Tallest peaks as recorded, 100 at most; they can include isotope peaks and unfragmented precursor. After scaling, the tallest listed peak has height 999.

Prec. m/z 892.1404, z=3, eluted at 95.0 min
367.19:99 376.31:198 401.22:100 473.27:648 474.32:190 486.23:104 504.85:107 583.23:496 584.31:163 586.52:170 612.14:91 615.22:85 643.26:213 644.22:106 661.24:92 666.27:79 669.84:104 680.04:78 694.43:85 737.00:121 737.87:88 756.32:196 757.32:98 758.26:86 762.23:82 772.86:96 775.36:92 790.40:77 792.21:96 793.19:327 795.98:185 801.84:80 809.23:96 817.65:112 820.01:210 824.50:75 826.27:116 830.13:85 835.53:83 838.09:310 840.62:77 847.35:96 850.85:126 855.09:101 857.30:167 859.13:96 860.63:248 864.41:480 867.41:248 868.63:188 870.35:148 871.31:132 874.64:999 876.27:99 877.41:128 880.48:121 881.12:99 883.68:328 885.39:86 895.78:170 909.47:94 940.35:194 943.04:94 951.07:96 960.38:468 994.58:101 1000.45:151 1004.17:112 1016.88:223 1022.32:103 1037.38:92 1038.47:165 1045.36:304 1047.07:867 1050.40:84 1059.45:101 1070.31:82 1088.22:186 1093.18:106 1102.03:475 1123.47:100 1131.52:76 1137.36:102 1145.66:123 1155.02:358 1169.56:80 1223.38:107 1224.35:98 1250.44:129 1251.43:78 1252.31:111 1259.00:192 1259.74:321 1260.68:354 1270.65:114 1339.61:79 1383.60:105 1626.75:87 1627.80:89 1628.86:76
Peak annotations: -
Matches: unidentified
Precursor neutral mass: 2673.399 Da

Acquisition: The origin of the sample is Homo sapiens. Experimental condition: material: cells (streptavidin-enriched proximity-labeled proteins); genotype: doxycycline-inducible AT1R-APEX overexpression; extract: biotin-streptavidin enrichment; method: TMT multiplexed labeling, Orbitrap. Proteins were cut into peptides with trypsin. Fragmented using CID. Fragment m/z values are accurate only to about 0.5.